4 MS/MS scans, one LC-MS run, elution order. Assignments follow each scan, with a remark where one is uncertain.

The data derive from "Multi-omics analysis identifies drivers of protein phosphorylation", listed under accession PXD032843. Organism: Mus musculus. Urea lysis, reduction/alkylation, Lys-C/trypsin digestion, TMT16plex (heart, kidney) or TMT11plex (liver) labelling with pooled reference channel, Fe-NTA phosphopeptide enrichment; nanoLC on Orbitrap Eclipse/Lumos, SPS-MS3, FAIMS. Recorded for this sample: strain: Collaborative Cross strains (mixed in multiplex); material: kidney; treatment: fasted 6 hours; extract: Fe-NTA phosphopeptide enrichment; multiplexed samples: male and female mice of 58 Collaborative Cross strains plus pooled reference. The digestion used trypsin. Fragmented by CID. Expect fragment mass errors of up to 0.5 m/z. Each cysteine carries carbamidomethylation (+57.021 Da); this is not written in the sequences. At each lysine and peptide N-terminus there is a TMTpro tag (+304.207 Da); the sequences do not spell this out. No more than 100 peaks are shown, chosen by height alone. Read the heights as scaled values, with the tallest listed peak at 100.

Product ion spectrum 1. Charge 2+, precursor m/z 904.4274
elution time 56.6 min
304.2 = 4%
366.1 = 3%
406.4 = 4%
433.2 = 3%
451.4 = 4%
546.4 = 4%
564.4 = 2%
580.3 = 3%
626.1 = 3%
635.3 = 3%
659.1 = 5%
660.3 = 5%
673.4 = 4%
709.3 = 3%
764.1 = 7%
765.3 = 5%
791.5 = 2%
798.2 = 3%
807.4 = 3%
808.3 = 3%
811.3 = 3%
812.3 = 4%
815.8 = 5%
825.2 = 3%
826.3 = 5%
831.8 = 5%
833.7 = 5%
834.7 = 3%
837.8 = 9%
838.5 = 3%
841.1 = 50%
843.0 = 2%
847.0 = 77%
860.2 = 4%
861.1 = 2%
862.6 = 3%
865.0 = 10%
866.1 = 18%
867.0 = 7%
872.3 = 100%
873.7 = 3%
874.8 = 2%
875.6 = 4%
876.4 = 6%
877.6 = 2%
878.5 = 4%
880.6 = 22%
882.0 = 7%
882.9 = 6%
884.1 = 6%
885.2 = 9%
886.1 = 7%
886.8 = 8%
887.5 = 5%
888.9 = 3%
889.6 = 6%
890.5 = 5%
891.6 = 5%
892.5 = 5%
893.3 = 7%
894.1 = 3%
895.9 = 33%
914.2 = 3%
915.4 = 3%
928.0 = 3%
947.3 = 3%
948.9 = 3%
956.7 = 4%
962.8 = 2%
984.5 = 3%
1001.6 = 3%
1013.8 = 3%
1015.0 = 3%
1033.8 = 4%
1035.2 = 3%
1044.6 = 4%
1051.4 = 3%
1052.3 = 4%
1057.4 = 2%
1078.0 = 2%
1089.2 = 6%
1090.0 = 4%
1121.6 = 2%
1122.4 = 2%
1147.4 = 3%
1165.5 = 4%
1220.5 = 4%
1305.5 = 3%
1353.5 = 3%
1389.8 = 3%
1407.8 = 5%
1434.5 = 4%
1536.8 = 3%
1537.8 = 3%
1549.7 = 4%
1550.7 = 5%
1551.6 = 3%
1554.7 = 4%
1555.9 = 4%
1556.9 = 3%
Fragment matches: 659.1 y5, 635.3 b4, 764.1 b5, 1051.4 b8-H3PO4
ID: TGTAEMSS(ph)ILEER (80%) / TGTAEMS(ph)SILEER (10%)

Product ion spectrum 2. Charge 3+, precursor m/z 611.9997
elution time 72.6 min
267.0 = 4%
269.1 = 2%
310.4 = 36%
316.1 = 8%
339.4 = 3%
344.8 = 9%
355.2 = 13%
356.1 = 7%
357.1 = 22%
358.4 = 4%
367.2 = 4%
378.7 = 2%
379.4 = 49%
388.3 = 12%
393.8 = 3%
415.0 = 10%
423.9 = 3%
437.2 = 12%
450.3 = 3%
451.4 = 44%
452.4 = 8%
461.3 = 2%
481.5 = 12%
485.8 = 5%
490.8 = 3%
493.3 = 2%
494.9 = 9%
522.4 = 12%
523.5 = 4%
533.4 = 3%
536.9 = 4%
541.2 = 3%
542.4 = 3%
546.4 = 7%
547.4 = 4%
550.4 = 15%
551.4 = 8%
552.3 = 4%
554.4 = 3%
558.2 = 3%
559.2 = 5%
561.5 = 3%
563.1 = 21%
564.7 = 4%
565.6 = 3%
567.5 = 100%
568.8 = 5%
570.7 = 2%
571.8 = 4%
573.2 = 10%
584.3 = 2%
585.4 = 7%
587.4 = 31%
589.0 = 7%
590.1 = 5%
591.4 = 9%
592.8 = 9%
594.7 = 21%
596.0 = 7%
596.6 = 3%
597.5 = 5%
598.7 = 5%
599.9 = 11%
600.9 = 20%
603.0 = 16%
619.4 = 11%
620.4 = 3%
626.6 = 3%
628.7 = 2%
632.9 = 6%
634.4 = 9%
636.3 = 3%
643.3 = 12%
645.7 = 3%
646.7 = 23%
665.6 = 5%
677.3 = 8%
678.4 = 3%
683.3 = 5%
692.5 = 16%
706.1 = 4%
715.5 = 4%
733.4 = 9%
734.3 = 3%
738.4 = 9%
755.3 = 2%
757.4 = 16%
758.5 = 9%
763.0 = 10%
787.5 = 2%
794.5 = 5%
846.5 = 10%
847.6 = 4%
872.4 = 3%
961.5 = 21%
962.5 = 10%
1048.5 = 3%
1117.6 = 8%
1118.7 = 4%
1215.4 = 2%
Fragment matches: 451.4 y1, 522.4 y2, 619.4 y3, 310.4 y3 2+, 437.2 y5 2+, 494.9 y6 2+, 594.7 y8 2+, 533.4 b2, 733.4 b4, 846.5 b5, 961.5 b6, 481.5 b6 2+, 692.5 b10 2+, 344.8 y4-H3PO4 2+, 388.3 y5-H3PO4 2+, 715.5 b4-H2O, 415.0 b5-H2O 2+, 1117.6 b8-H3PO4, 452.4 y1 M+1, 523.5 y2 M+1, 620.4 y3 M+1, 734.3 b4 M+1, 847.6 b5 M+1, 962.5 b6 M+1, 1118.7 b8-H3PO4 M+1
ID: DLISLDSS(ph)PAK (95%)
Molecular formula: C65[13C]14H135N14[15N]4O28P
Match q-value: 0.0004
Residues whose order the peaks leave open: D1-L2, S7-S8

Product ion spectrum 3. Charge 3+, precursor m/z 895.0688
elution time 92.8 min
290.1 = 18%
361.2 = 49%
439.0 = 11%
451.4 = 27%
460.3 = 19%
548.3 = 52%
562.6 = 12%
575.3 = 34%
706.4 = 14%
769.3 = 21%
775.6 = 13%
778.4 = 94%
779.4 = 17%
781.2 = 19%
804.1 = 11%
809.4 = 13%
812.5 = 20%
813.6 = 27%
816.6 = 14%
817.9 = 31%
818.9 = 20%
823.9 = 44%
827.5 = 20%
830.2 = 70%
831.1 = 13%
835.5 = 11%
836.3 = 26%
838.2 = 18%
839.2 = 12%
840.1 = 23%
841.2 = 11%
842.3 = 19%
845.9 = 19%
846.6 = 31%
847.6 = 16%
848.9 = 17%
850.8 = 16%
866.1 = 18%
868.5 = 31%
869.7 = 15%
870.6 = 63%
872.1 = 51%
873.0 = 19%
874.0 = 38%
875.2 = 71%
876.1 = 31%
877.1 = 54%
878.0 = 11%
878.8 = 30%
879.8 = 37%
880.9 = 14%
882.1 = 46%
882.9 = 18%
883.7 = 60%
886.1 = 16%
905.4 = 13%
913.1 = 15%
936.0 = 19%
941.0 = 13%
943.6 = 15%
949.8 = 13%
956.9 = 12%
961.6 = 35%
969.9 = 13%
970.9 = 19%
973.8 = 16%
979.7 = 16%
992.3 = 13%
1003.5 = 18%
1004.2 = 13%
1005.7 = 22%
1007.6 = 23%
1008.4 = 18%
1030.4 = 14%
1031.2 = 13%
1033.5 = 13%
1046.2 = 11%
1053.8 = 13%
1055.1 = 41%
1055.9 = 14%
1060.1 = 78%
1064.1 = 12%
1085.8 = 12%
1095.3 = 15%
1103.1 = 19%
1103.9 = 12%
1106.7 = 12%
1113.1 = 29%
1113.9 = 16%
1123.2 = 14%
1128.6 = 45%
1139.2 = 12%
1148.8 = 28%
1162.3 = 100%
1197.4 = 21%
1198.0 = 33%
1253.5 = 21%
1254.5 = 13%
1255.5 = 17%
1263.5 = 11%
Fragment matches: 290.1 y2, 361.2 y3, 460.3 y4, 575.3 y5, 1128.6 y10, 1007.6 b7, 1253.5 b9, 778.4 b12 2+, 941.0 b15 2+, 1055.1 b17 2+, 1162.3 b19 2+, 846.6 y16-H3PO4 2+, 1148.8 b20-H3PO4 2+, 781.2 y14 2+ or b5, 1008.4 b7 M+1, 1254.5 b9 M+1
ID: SQSSSLLDMGNMSAS(ph)DLDVADR (70%) / SQSSSLLDMGNMS(ph)ASDLDVADR (25%)

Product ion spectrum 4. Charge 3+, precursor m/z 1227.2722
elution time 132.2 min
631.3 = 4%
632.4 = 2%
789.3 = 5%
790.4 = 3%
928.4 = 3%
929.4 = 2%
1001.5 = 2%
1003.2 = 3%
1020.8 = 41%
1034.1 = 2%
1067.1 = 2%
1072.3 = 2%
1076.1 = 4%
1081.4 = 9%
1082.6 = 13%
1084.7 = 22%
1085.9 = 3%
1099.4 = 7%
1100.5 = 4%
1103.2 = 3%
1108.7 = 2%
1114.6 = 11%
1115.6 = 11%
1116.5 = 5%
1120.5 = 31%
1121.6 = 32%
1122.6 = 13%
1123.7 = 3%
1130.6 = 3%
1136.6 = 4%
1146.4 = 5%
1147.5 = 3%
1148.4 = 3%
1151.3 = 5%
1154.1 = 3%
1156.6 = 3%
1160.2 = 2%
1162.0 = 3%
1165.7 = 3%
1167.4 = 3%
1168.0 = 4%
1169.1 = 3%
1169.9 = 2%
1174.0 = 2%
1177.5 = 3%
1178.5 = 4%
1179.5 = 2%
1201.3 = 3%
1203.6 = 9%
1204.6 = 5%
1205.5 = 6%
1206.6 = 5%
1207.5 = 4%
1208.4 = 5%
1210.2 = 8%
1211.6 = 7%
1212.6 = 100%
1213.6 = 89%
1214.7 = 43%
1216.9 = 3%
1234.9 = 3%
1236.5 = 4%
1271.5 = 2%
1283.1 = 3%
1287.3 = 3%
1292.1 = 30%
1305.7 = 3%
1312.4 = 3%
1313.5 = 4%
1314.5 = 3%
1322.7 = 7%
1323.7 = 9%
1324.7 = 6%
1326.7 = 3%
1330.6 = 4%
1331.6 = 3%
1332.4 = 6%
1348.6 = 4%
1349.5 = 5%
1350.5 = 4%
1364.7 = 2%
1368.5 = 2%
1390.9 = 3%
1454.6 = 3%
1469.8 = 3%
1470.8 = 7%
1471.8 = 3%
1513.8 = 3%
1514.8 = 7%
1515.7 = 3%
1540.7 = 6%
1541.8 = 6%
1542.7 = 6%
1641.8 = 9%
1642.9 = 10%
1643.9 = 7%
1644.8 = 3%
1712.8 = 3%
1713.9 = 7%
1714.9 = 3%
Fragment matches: 631.3 y6, 789.3 y8, 1120.5 y11, 1322.7 y13, 1469.8 y14, 1540.7 y15, 1712.8 y17, 1099.4 b8, 1212.6 b9, 1513.8 b12, 1641.8 b13, 1203.6 y12-H2O, 1001.5 b8-H3PO4, 1081.4 b8-H2O, 1114.6 b9-H3PO4, 1211.6 b10-H3PO4, 1323.7 b24-H3PO4 2+, 790.4 y8 M+1, 1100.5 b8 M+1, 1213.6 b9 M+1, 1541.8 y15 M+1, 1642.9 b13 M+1
ID: LGGS(ph)AESLIPGFQPTQGDAFTTPSFSAGTGLQR (60%) / LGGSAES(ph)LIPGFQPTQGDAFTTPSFSAGTGLQR (30%)